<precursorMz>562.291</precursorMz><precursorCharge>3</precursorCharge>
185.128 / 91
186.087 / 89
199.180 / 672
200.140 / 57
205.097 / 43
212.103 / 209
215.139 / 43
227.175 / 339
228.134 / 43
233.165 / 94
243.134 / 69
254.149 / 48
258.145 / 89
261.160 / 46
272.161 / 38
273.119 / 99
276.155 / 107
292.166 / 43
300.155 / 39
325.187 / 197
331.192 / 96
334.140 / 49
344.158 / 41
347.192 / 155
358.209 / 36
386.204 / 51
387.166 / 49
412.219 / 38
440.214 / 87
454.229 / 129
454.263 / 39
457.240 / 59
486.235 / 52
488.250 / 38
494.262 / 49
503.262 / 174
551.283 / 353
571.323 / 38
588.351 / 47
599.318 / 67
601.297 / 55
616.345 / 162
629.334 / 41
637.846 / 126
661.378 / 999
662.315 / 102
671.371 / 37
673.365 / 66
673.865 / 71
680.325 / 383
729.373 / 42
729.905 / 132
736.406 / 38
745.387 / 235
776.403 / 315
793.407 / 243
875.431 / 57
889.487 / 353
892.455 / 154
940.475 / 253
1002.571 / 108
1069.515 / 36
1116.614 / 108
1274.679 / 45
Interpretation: KYPNIEFLEGFAEK - very high, 99%
Bonds covered: 10 of 13
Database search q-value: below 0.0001
From protein: Demethylmenaquinone methyltransferase (menG, Q8KF69)
Species: Chlorobaculum tepidum
Observed mass: 1683.851 Da
Fragment ions:
y2-18 258.145
y2 276.155
b2 292.166
internal LEG 300.155
internal PNI 325.187
internal EGF 334.140
y3 347.192
internal PNIE 454.229
b4-17 486.235
internal YPNI 488.250
y4 494.262
b4 503.262
y5 551.283
a5 588.351
b5-17 599.318
internal PNIEF 601.297
b5 616.345
y6-18 662.315
y6 680.325
b6 745.387
y7 793.407
b7-17 875.431
b7 892.455
y8 940.475
y9 1069.515
Probable co-eluting peptide: LLLASANLLDPNFKR, 3+, precursor 562.33. Ions: b2 227.175, y5 661.378, y6 776.403, y7 889.487, y8 1002.571, y9 1116.614, y11 1274.679

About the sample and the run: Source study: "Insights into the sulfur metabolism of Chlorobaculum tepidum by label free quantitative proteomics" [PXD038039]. Species: Chlorobaculum tepidum TLS. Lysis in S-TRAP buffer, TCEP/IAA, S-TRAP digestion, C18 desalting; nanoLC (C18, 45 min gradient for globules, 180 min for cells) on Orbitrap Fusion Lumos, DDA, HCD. Peptides were generated by digestion with trypsin. The data were collected using HCD fragmentation.